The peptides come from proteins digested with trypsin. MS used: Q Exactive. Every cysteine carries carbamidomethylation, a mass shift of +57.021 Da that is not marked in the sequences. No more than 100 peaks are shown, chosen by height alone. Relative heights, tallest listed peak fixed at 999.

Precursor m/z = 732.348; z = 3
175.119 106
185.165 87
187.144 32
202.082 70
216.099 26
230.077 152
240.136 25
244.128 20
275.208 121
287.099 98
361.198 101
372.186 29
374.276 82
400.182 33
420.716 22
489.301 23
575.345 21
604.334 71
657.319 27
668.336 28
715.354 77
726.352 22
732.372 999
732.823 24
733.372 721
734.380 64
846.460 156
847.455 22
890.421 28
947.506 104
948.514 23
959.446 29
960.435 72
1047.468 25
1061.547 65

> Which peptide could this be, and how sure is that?
NDGIKESTDSSNTIEDDVKK
P(correct): 99%
Also possible: none

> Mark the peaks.
mz,ion
202.082,a2
216.099,internal-NT
230.077,b2
275.208,y2
287.099,b3
372.186,a4
374.276,y3
400.182,b4
489.301,y4
604.334,y5
657.319,b6
715.354,y6-H2O
726.352,y13^2
846.460,y7
947.506,y8
948.514,y8 13C
960.435,b9
1047.468,b10
1061.547,y9

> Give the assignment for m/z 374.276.
m/z 374.276 is identified as y3, representing the last 3 residues (VKK), charge 1+.